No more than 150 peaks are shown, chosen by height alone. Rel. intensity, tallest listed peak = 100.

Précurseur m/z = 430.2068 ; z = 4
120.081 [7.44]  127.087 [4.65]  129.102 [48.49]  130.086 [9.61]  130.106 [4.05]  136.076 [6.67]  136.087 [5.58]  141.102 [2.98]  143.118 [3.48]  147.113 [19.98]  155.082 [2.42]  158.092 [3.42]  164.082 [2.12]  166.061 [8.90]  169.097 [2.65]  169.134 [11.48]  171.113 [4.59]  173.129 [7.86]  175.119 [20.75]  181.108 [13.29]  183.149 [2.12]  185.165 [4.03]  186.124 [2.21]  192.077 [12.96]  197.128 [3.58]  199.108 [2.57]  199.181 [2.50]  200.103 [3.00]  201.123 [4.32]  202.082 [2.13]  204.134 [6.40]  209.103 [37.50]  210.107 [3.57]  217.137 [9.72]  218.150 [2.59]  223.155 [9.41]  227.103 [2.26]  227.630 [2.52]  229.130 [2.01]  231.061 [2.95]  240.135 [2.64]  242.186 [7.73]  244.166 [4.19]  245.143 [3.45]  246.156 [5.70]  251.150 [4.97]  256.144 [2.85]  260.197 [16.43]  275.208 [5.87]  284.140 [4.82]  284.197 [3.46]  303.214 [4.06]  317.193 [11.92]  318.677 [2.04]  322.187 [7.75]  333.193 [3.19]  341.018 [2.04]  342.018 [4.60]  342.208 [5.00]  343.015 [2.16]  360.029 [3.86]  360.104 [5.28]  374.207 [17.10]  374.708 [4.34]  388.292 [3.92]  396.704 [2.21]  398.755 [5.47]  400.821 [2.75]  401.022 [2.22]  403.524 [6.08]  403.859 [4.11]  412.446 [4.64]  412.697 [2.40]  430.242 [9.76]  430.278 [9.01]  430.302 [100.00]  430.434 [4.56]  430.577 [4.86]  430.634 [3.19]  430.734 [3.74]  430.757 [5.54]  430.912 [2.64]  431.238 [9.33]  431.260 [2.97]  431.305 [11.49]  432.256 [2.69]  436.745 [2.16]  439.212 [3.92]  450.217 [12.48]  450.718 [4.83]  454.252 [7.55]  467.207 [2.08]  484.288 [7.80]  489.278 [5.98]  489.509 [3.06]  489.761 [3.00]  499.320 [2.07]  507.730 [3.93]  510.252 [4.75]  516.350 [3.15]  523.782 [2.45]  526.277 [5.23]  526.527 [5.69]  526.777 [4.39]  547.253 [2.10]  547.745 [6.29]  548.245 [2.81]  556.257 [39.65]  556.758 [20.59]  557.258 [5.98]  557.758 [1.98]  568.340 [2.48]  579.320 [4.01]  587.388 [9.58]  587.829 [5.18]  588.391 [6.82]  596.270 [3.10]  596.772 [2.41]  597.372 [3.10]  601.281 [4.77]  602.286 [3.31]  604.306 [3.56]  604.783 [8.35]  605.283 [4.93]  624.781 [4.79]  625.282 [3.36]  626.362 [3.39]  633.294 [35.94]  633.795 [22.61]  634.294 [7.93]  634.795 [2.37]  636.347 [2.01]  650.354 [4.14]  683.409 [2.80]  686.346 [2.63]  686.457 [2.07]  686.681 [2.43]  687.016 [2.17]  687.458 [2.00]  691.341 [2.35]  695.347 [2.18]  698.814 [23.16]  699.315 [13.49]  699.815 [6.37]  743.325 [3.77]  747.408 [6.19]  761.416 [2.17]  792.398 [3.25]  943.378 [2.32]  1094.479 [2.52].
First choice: AHIMGPPDRC[Carbamidomethyl]EHAAR - confident
PTMs: carbamidomethylation on C10 | Molecular formula: C70H112N26O21S2 | Theoretical neutral mass: 1716.7937 Da | Cleavages seen: 13 of 14 | From protein: Far upstream element-binding protein 2 (KHSRP, Q92945) | Protein's organism: Homo sapiens
Explained peaks:
ion	m/z
y1-NH3	158.092
y1	175.119
a2	181.108
b2	209.103
b2 iso1	210.107
y4++	227.630
y2-NH3	229.130
y2	246.156
y3	317.193
b3	322.187
y10+++	403.524
y10+++ iso1	403.859
y14++++	412.446
y14++++ iso1	412.697
int. HIMG	439.212
y7++	450.217
y7++ iso1	450.718
y4	454.252
y8++	507.730
b5	510.252
y9-H2O++	547.253
y9-NH3++	547.745
y9-NH3++ iso1	548.245
y9++	556.257
y9++ iso1	556.758
y9++ iso2	557.258
y9++ iso3	557.758
y10-NH3++	596.270
y10-NH3++ iso1	596.772
y10++	604.783
y10++ iso1	605.283
y11-NH3++	624.781
y11-NH3++ iso1	625.282
y11++	633.294
y11++ iso1	633.795
y11++ iso2	634.294
y11++ iso3	634.795
b7-H2O	686.346
y12++	698.814
y12++ iso1	699.315
y12++ iso2	699.815
y6	743.325
y9-NH3	1094.479

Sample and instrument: This sample is of Homo sapiens origin. Sample details: clinical group: histologically normal; time: fetal; material: liver; extract: basic reversed-phase peptide fractionation; method: basic reversed-phase fractionation, LTQ Orbitrap Elite; fraction: 35. Spectra were acquired by HCD fragmentation.